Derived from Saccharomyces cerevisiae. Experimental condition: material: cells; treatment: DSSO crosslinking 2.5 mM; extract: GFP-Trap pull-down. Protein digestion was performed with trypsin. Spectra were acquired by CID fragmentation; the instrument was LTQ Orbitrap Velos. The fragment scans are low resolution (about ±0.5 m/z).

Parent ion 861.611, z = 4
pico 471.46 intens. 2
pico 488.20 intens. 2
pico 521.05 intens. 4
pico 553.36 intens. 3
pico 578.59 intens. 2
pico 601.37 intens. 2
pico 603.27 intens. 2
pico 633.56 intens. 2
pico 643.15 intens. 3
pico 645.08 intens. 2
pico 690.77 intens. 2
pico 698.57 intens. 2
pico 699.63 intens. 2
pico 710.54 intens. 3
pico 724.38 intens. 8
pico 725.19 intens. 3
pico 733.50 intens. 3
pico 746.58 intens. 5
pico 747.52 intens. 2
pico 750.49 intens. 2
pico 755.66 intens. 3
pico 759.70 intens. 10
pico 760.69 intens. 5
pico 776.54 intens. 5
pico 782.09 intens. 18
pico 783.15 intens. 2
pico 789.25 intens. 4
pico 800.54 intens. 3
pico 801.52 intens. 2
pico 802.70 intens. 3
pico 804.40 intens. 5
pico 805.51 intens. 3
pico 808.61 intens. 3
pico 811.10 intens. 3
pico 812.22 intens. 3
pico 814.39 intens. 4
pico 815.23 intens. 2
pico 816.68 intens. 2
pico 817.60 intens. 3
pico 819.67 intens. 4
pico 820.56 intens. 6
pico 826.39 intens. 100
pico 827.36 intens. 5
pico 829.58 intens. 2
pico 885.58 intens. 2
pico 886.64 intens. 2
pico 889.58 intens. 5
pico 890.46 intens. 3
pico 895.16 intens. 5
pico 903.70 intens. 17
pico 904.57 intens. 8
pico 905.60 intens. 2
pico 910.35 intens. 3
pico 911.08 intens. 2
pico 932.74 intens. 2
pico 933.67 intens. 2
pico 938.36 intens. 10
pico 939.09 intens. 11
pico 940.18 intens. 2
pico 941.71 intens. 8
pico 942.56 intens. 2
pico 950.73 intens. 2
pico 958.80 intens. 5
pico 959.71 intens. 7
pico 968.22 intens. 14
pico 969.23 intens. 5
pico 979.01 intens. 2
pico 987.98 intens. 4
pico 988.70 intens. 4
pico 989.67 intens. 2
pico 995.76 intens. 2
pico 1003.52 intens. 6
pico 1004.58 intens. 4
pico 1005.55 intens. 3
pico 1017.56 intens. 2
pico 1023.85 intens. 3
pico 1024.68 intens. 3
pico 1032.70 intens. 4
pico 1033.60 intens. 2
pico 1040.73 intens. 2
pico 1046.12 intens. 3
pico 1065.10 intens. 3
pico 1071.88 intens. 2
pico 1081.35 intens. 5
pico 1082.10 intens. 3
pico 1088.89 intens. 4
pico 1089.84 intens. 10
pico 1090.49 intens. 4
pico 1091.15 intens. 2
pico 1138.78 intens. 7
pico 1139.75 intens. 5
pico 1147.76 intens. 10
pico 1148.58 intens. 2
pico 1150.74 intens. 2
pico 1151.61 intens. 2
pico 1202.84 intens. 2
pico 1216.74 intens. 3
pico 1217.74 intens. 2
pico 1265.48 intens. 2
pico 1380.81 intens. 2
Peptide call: AMGDHTYLNFDDEENEDYEDVHAENTTLR [99%]
Formula: C144H207N39O58S | Calculated mass: 3442.4168 Da | Backbone bonds with an ion: 10 of 28 | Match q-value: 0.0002 | From protein: Phospholipid-transporting ATPase accessory subunit CDC50 (CDC50, P25656) | Location: 360-388 | Observed mass: 3442.415 Da | Stretches of unproven order: A1-Y7, D12-E13, N15-E16, D17-D20, V21-A23, E24-R29
Annotation: 733.50 (y6+) | 1040.73 (y9+) | 782.09 (y13++) | 903.70 (y15++) | 968.22 (y16++) | 1089.84 (y18++) | 1147.76 (y19++) | 776.54 (b7+) | 889.58 (b8+) | 1003.52 (b9+) | 1150.74 (b10+) | 759.70 (y19-H2O+++) | 941.71 (y8+ or b16++) | 890.46 (b8+ M+1) | 1004.58 (b9+ M+1) | 1151.61 (b10+ M+1)